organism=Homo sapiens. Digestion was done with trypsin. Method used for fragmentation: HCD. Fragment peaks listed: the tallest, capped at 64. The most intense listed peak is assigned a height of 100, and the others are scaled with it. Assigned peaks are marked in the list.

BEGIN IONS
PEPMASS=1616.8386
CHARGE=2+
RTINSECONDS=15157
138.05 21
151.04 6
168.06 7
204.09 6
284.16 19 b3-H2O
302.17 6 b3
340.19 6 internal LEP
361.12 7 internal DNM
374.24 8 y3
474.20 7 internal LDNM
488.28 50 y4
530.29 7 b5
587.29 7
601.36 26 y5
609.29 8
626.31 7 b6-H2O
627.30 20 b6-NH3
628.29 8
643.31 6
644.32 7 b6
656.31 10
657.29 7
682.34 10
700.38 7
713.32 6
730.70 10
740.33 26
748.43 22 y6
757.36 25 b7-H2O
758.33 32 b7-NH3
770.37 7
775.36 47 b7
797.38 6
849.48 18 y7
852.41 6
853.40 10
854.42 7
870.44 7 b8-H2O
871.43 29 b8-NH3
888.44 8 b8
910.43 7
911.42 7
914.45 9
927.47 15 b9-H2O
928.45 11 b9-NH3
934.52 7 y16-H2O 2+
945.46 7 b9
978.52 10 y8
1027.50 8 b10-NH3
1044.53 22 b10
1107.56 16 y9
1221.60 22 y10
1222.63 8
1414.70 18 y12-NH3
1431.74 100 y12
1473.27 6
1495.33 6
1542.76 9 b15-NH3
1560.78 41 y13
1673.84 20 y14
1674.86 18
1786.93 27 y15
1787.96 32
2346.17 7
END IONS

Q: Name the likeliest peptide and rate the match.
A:
1. TSLLDNMIGVGDMVLLEPLNEETFINNLK (prob. 90%)